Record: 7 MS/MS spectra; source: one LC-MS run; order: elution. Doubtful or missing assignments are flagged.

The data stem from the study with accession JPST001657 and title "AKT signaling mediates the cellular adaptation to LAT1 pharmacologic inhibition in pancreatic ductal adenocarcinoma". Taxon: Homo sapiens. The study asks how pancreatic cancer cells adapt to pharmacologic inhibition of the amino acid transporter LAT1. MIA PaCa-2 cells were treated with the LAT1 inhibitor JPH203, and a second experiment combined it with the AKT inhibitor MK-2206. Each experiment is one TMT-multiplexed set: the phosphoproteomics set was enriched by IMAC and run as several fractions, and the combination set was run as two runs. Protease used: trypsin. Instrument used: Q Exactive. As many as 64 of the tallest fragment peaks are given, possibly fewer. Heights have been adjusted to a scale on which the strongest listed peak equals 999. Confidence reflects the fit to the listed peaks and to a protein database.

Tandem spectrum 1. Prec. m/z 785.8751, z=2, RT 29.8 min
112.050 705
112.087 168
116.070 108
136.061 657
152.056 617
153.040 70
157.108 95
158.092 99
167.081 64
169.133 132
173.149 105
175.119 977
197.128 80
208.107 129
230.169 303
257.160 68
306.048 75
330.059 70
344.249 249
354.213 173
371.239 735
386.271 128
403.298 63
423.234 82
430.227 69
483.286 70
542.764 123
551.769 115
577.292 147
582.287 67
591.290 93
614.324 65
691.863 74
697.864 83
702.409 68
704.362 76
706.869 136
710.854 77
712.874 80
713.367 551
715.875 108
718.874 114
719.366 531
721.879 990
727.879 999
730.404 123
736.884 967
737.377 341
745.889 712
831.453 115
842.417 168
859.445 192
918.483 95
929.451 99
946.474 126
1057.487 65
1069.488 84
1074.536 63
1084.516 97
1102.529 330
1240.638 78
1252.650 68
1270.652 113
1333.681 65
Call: (tmt)-RNTEESSS(ph)PVR
Probability correct: 95%
Theoretical neutral mass: 1569.7351 Da | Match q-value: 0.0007
Fragment assignments:
112.050 705 ?
112.087 168 R-NH3 immonium
116.070 108 ?
136.061 657 ?
152.056 617 ?
153.040 70 ?
157.108 95 y1-H2O
158.092 99 y1-NH3
167.081 64 ?
169.133 132 ?
173.149 105 ?
175.119 977 y1
197.128 80 ?
208.107 129 ?
230.169 303 cleaved tag
257.160 68 y2-NH3
306.048 75 ?
330.059 70 ?
344.249 249 ?
354.213 173 y3-NH3
371.239 735 y3
386.271 128 b1
403.298 63 ?
423.234 82 ?
430.227 69 b5++
483.286 70 b2-NH3
542.764 123 ?
551.769 115 b8-H3PO4++
577.292 147 ?
582.287 67 ?
591.290 93 ?
614.324 65 y6-H3PO4
691.863 74 ?
697.864 83 ?
702.409 68 a4
704.362 76 ?
706.869 136 ?
710.854 77 ?
712.874 80 ?
713.367 551 ?
715.875 108 ?
718.874 114 ?
719.366 531 ?
721.879 990 ?
727.879 999 ?
730.404 123 b4
736.884 967 parent-H3PO4++
737.377 341 ?
745.889 712 ?
831.453 115 a5
842.417 168 b5-NH3
859.445 192 b5
918.483 95 a6
929.451 99 b6-NH3
946.474 126 b6
1057.487 65 ?
1069.488 84 ?
1074.536 63 ?
1084.516 97 ?
1102.529 330 b8-H3PO4
1240.638 78 ?
1252.650 68 ?
1270.652 113 ?
1333.681 65 ?

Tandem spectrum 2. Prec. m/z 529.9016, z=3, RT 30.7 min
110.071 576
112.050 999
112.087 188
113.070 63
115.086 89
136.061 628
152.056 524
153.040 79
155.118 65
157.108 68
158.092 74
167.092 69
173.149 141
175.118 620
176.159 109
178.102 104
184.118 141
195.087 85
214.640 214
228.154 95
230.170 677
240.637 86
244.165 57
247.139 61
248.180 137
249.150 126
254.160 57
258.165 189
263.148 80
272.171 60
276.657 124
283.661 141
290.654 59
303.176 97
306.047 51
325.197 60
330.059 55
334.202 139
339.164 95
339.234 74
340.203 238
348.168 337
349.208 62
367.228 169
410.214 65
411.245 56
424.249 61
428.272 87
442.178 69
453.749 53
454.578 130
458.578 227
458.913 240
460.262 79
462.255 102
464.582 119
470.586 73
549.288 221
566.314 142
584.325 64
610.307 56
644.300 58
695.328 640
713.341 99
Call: (tmt)-HGSS(ph)DISS(ph)PRR
Probability correct: 50%
Alternative assignments: (tmt)-HGS(ph)SDISS(ph)PRR, 45%
These differ only in where the modification sits.
Fragment assignments for the leading candidate:
110.071 576 H immonium
112.050 999 ?
112.087 188 R-NH3 immonium
113.070 63 ?
115.086 89 ?
136.061 628 ?
152.056 524 ?
153.040 79 ?
155.118 65 ?
157.108 68 y1-H2O
158.092 74 y1-NH3
167.092 69 ?
173.149 141 ?
175.118 620 y1
176.159 109 ?
178.102 104 ?
184.118 141 b1++
195.087 85 ?
214.640 214 y3++
228.154 95 ?
230.170 677 cleaved tag
240.637 86 ?
244.165 57 ?
247.139 61 b3-H2O++
248.180 137 ?
249.150 126 y4-H3PO4++
254.160 57 ?
258.165 189 ?
263.148 80 ?
272.171 60 ?
276.657 124 ?
283.661 141 ?
290.654 59 b4-H3PO4++
303.176 97 ?
306.047 51 ?
325.197 60 ?
330.059 55 ?
334.202 139 ?
339.164 95 ?
339.234 74 a1
340.203 238 ?
348.168 337 b5-H3PO4++
349.208 62 y6-H3PO4++
367.228 169 b1
410.214 65 ?
411.245 56 y3-NH3
424.249 61 b2
428.272 87 y3
442.178 69 ?
453.749 53 ?
454.578 130 ?
458.578 227 ?
458.913 240 ?
460.262 79 ?
462.255 102 ?
464.582 119 ?
470.586 73 ?
549.288 221 ?
566.314 142 ?
584.325 64 y5-H3PO4
610.307 56 ?
644.300 58 ?
695.328 640 b5-H3PO4
713.341 99 ?

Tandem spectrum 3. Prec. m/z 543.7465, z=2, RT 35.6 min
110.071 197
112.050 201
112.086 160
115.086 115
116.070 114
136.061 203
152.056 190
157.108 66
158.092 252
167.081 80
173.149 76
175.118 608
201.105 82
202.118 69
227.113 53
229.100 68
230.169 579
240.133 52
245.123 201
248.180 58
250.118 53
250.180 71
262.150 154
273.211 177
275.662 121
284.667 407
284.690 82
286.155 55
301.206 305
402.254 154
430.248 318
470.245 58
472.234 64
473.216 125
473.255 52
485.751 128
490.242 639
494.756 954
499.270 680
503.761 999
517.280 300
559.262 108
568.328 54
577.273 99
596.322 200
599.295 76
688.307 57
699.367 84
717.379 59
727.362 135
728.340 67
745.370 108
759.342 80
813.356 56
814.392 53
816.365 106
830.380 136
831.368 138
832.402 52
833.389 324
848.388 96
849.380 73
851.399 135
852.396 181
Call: (tmt)-AES(ph)PMSR
Probability correct: 98%
Theoretical neutral mass: 1085.4780 Da
Fragment assignments:
110.071 197 ?
112.050 201 ?
112.086 160 R-NH3 immonium
115.086 115 ?
116.070 114 ?
136.061 203 ?
152.056 190 ?
157.108 66 y1-H2O
158.092 252 y1-NH3
167.081 80 ?
173.149 76 ?
175.118 608 y1
201.105 82 int. PM-CO
202.118 69 ?
227.113 53 ?
229.100 68 int. PM
230.169 579 cleaved tag
240.133 52 ?
245.123 201 y2-NH3
248.180 58 ?
250.118 53 ?
250.180 71 ?
262.150 154 y2
273.211 177 a1
275.662 121 ?
284.667 407 ?
284.690 82 ?
286.155 55 ?
301.206 305 b1
402.254 154 a2
430.248 318 b2
470.245 58 ?
472.234 64 y4-H2O
473.216 125 y4-NH3
473.255 52 ?
485.751 128 ?
490.242 639 y4
494.756 954 parent-H3PO4++
499.270 680 b3-H3PO4
503.761 999 ?
517.280 300 ?
559.262 108 y5-H3PO4
568.328 54 ?
577.273 99 ?
596.322 200 b4-H3PO4
599.295 76 ?
688.307 57 y6-H3PO4
699.367 84 ?
717.379 59 ?
727.362 135 b5-H3PO4
728.340 67 ?
745.370 108 ?
759.342 80 ?
813.356 56 ?
814.392 53 b6-H3PO4
816.365 106 ?
830.380 136 ?
831.368 138 ?
832.402 52 ?
833.389 324 ?
848.388 96 ?
849.380 73 ?
851.399 135 ?
852.396 181 ?

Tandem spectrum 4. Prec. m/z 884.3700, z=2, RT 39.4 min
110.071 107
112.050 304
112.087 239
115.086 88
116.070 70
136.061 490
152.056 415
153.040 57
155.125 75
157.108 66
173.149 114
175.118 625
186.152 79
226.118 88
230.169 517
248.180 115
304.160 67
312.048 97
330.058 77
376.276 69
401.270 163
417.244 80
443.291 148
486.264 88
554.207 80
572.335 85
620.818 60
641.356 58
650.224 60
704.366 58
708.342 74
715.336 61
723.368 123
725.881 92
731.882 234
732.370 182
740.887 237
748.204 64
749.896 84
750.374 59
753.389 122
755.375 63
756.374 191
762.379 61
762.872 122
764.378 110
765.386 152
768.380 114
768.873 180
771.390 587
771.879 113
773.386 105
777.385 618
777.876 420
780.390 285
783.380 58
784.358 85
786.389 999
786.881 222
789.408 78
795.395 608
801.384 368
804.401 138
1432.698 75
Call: (tmt)-GREC(cam)S(ph)PTSS(ph)LER
Probability correct: 80%
Alternative assignments: (tmt)-GREC(cam)S(ph)PTS(ph)SLER, 10%; (tmt)-GREC(cam)S(ph)PT(ph)SSLER, 5%
These differ only in where the modification sits.
Fragment assignments for the leading candidate:
110.071 107 ?
112.050 304 ?
112.087 239 R-NH3 immonium
115.086 88 ?
116.070 70 ?
136.061 490 ?
152.056 415 ?
153.040 57 ?
155.125 75 ?
157.108 66 y1-H2O
173.149 114 ?
175.118 625 y1
186.152 79 ?
226.118 88 ?
230.169 517 cleaved tag
248.180 115 ?
304.160 67 y2
312.048 97 ?
330.058 77 ?
376.276 69 ?
401.270 163 ?
417.244 80 y3
443.291 148 b2
486.264 88 y4-H3PO4
554.207 80 ?
572.335 85 b3
620.818 60 ?
641.356 58 ?
650.224 60 ?
704.366 58 a4
708.342 74 ?
715.336 61 b4-NH3
723.368 123 ?
725.881 92 ?
731.882 234 ?
732.370 182 b4
740.887 237 ?
748.204 64 ?
749.896 84 ?
750.374 59 ?
753.389 122 ?
755.375 63 ?
756.374 191 ?
762.379 61 ?
762.872 122 ?
764.378 110 ?
765.386 152 ?
768.380 114 ?
768.873 180 ?
771.390 587 y7-H3PO4
771.879 113 ?
773.386 105 ?
777.385 618 ?
777.876 420 ?
780.390 285 ?
783.380 58 ?
784.358 85 ?
786.389 999 ?
786.881 222 ?
789.408 78 ?
795.395 608 ?
801.384 368 b5-H3PO4
804.401 138 ?
1432.698 75 ?

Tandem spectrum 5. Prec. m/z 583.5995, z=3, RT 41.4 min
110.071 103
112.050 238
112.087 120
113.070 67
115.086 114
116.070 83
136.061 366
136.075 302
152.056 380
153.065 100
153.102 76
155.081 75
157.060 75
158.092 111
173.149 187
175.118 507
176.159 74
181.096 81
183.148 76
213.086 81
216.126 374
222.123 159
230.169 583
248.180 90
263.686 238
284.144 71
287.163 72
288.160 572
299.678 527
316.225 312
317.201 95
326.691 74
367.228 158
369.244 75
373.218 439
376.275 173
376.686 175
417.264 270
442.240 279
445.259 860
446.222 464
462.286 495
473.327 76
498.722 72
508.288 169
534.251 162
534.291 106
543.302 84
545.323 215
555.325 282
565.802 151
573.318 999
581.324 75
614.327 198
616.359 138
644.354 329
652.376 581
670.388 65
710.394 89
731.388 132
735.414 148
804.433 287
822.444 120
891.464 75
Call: (tmt)-SGAQASST(ph)PLS(ph)PTR
Probability correct: 75%
Alternative assignments: (tmt)-SGAQASS(ph)TPLS(ph)PTR, 20%
These differ only in where the modification sits.
Fragment assignments for the leading candidate:
110.071 103 ?
112.050 238 ?
112.087 120 R-NH3 immonium
113.070 67 ?
115.086 114 ?
116.070 83 ?
136.061 366 ?
136.075 302 ?
152.056 380 ?
153.065 100 ?
153.102 76 ?
155.081 75 ?
157.060 75 ?
158.092 111 y1-NH3
173.149 187 ?
175.118 507 y1
176.159 74 ?
181.096 81 ?
183.148 76 ?
213.086 81 ?
216.126 374 ?
222.123 159 ?
230.169 583 cleaved tag
248.180 90 ?
263.686 238 ?
284.144 71 ?
287.163 72 ?
288.160 572 ?
299.678 527 ?
316.225 312 ?
317.201 95 b1
326.691 74 y6-H3PO4++
367.228 158 ?
369.244 75 ?
373.218 439 y3
376.275 173 ?
376.686 175 ?
417.264 270 a3
442.240 279 y4-H3PO4
445.259 860 b3
446.222 464 ?
462.286 495 ?
473.327 76 ?
498.722 72 ?
508.288 169 ?
534.251 162 ?
534.291 106 ?
543.302 84 ?
545.323 215 a4
555.325 282 y5-H3PO4
565.802 151 ?
573.318 999 b4
581.324 75 ?
614.327 198 ?
616.359 138 a5
644.354 329 b5
652.376 581 y6-H3PO4
670.388 65 ?
710.394 89 ?
731.388 132 b6
735.414 148 ?
804.433 287 ?
822.444 120 ?
891.464 75 ?

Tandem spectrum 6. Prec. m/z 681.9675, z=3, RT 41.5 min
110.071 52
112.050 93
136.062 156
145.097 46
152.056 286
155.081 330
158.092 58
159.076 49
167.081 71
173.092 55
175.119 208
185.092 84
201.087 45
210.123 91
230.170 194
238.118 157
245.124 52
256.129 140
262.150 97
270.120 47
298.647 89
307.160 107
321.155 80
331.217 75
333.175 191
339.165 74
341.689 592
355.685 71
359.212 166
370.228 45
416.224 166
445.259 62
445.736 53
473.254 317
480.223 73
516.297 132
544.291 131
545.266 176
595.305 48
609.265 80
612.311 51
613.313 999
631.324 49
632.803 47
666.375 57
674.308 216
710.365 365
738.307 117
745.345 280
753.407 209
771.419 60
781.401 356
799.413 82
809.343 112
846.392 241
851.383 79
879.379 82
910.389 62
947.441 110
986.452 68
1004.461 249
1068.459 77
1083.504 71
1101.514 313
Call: (tmt)-ENAS(ph)PAPGTTAEEAM(ox)SR
Probability correct: 98%
Theoretical neutral mass: 2042.8819 Da | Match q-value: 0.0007
Fragment assignments:
110.071 52 ?
112.050 93 ?
136.062 156 ?
145.097 46 ?
152.056 286 ?
155.081 330 ?
158.092 58 y1-NH3
159.076 49 ?
167.081 71 ?
173.092 55 ?
175.119 208 y1
185.092 84 ?
201.087 45 ?
210.123 91 ?
230.170 194 cleaved tag
238.118 157 int. PGT-H2O
245.124 52 y2-NH3
256.129 140 int. PGT
262.150 97 y2
270.120 47 ?
298.647 89 ?
307.160 107 ?
321.155 80 ?
331.217 75 a1
333.175 191 ?
339.165 74 ?
341.689 592 ?
355.685 71 ?
359.212 166 b1
370.228 45 ?
416.224 166 y4-CH4SO
445.259 62 a2
445.736 53 ?
473.254 317 b2
480.223 73 y4
516.297 132 a3
544.291 131 b3
545.266 176 y5-CH4SO
595.305 48 ?
609.265 80 y5
612.311 51 ?
613.313 999 b4-H3PO4
631.324 49 ?
632.803 47 ?
666.375 57 ?
674.308 216 y6-CH4SO
710.365 365 b5-H3PO4
738.307 117 y6
745.345 280 y7-CH4SO
753.407 209 ?
771.419 60 ?
781.401 356 b6-H3PO4
799.413 82 ?
809.343 112 y7
846.392 241 y8-CH4SO
851.383 79 a6
879.379 82 b6
910.389 62 y8
947.441 110 y9-CH4SO
986.452 68 ?
1004.461 249 y10-CH4SO
1068.459 77 y10
1083.504 71 ?
1101.514 313 y11-CH4SO

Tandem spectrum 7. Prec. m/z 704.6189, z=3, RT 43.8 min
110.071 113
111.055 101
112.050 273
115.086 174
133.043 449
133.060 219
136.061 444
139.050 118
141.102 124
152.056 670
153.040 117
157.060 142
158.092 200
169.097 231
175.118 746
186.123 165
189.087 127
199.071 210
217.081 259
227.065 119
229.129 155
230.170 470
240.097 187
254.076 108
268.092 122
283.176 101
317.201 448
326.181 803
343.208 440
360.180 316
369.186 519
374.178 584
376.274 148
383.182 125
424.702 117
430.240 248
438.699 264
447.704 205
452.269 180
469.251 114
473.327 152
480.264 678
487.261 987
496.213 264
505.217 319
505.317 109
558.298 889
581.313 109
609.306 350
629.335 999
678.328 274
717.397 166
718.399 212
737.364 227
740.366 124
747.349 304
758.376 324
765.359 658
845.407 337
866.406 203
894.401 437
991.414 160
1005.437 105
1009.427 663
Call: (tmt)-SYES(ph)SEDC(cam)SEAAGSPAR
Probability correct: 70%
Alternative assignments: (tmt)-SYESS(ph)EDC(cam)SEAAGSPAR, 25%
These differ only in where the modification sits.
Fragment assignments for the leading candidate:
110.071 113 ?
111.055 101 ?
112.050 273 ?
115.086 174 ?
133.043 449 C(cam) immonium
133.060 219 ?
136.061 444 ?
139.050 118 ?
141.102 124 int. PA-CO
152.056 670 ?
153.040 117 ?
157.060 142 ?
158.092 200 y1-NH3
169.097 231 int. PA
175.118 746 y1
186.123 165 ?
189.087 127 int. SE-CO
199.071 210 int. SE-H2O
217.081 259 int. SE
227.065 119 ?
229.129 155 y2-NH3
230.170 470 cleaved tag
240.097 187 ?
254.076 108 ?
268.092 122 ?
283.176 101 ?
317.201 448 b1
326.181 803 y3-NH3
343.208 440 y3
360.180 316 ?
369.186 519 ?
374.178 584 ?
376.274 148 ?
383.182 125 ?
424.702 117 ?
430.240 248 y4
438.699 264 ?
447.704 205 ?
452.269 180 a2
469.251 114 y5-H2O
473.327 152 ?
480.264 678 b2
487.261 987 y5
496.213 264 ?
505.217 319 ?
505.317 109 ?
558.298 889 y6
581.313 109 a3
609.306 350 b3
629.335 999 y7
678.328 274 b4-H3PO4
717.397 166 ?
718.399 212 ?
737.364 227 ?
740.366 124 y8-H2O
747.349 304 ?
758.376 324 y8
765.359 658 b5-H3PO4
845.407 337 y9
866.406 203 ?
894.401 437 b6-H3PO4
991.414 160 ?
1005.437 105 y10
1009.427 663 b7-H3PO4